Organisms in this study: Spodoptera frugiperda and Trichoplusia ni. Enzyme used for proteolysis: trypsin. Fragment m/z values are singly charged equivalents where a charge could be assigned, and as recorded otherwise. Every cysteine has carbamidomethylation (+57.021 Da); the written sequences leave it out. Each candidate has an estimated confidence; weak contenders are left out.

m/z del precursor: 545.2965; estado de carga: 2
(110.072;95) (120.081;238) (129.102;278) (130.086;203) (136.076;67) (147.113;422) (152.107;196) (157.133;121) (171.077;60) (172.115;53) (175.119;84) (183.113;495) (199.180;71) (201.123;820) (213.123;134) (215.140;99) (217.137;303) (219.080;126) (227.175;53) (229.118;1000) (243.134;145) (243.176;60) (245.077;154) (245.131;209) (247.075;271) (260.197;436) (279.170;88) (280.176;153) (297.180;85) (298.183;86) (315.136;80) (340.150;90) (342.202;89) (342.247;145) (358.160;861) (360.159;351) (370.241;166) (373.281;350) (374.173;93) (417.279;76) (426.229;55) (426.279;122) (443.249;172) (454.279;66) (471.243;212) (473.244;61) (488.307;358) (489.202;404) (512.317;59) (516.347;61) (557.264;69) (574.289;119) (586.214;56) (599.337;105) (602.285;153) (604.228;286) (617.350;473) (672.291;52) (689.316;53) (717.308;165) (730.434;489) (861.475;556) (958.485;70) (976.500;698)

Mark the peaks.
b2 (229.118), int(LED) (358.160), a2 (201.123), y8 (976.500), y7 (861.475), y6 (730.434), y5 (617.350), y2 (260.197), y1 (147.113), int(DMLE) (489.202), y4 (488.307), b3 (360.159), y3 (373.281), int(ML-CO) (217.137), y1-H2O (129.102), int(DM) (247.075), int(LEDL) (471.243), int(ML) (245.131), y1-NH3 (130.086), b6 (717.308), int(ED) (245.077), b5 (602.285), int(LE) (243.134), int(DM-CO) (219.080), a5 (574.289), y5-H2O (599.337), int(LE-CO) (215.140), int(MLE) (374.173), int(LED-H2O) (340.150), int(DLL) (342.202), int(LL-CO) (199.180), y8-H2O (958.485), b4 (473.244), a6 (689.316), int(LL) (227.175)

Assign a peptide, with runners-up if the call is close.
IDMLEDLLK [99%]

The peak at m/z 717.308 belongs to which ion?
The ion b6 gives the peak at m/z 717.308; it corresponds to the first 6 residues (IDMLED), charge 1+.

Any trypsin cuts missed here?
Zero.